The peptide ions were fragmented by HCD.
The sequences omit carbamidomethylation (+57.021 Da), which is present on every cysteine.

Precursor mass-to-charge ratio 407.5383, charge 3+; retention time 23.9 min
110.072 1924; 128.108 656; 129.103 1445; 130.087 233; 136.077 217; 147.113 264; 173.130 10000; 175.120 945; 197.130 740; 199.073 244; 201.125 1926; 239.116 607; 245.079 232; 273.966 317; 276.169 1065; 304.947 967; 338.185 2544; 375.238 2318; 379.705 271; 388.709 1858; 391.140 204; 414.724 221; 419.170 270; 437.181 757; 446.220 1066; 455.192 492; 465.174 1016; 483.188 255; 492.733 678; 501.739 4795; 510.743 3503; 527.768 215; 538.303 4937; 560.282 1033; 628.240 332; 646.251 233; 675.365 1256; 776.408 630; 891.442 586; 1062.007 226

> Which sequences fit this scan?
TVEDTHYVTR (0.99)

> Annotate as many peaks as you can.
110.072	immonium H
136.077	immonium Y
173.130	a2
175.120	y1
201.125	b2
239.116	int. TH
245.079	int. ED
276.169	y2
338.185	y5(2+)
375.238	y3
379.705	y6-18(2+)
388.709	y6(2+)
446.220	y7(2+)
483.188	int. EDTH
501.739	y8-18(2+)
510.743	y8(2+)
538.303	y4
560.282	y9(2+)
675.365	y5
776.408	y6
891.442	y7

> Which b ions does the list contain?
b2.

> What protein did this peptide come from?
Protein flightless-1 homolog (FLII, Q13045), residues 611 to 620.

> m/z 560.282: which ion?
The peak at m/z 560.282 comes from y9(2+), that is, the last 9 residues (VEDTHYVTR), charge 2+.